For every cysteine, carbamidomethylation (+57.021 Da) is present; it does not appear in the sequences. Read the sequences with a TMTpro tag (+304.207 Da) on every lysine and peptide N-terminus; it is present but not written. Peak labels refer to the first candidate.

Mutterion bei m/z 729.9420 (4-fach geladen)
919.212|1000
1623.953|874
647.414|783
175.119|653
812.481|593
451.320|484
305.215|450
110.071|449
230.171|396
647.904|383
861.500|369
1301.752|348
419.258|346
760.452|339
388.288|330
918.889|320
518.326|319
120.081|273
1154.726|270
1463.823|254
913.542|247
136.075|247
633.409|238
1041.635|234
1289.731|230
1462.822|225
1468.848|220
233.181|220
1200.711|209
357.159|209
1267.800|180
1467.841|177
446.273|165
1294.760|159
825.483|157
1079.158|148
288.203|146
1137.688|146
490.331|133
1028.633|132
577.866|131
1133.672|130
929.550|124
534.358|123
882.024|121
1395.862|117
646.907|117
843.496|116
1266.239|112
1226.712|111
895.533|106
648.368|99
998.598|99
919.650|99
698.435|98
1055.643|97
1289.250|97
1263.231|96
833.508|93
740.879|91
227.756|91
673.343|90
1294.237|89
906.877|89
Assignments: 175.119: y1 +R | 288.203: y2 +L | 446.273: y4 +GT | 1041.635: y6 +YK | 1154.726: y7 +L | 577.866: y7++ | 1267.800: y8 +I | 1395.862: y9 +Q | 698.435: y9++ | 1623.953: y11 +PM | 812.481: y11++ | 1028.633: y12++ +K | 1079.158: y13++ +T | 833.508: y16+++ +VEL | 419.258: b1 +N | 518.326: b2 +V | 760.452: b4 +EL | 861.500: b5 +T | 825.483: b9++ | 882.024: b10++ +I | 1137.688: y7-NH3 | 929.550: b11-H2O++ | 490.331: a2 | 357.159: internal PMQ | 534.358: internal TK | 136.075: imm(Y) | 305.215: whole tag
Top candidate: NVELTKPMQILYKGTLR
Reliability: 99%
Modified residues: only the fixed ones
Monoisotopic mass: 2915.7452 Da
Error: -2.2 ppm
Explained intensity: 44%
Bond coverage: 12 of 16
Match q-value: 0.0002
Taxon: Homo sapiens
Precursor neutral mass: 2915.739 Da

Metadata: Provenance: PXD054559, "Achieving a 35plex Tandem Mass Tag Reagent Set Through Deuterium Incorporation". Material from Homo sapiens was analysed. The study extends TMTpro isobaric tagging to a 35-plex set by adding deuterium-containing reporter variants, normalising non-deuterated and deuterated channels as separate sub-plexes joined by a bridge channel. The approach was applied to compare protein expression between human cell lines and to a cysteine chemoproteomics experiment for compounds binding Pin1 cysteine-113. Conditions of this sample: material: cells. Protease for the digest: trypsin. The spectra were recorded with HCD fragmentation.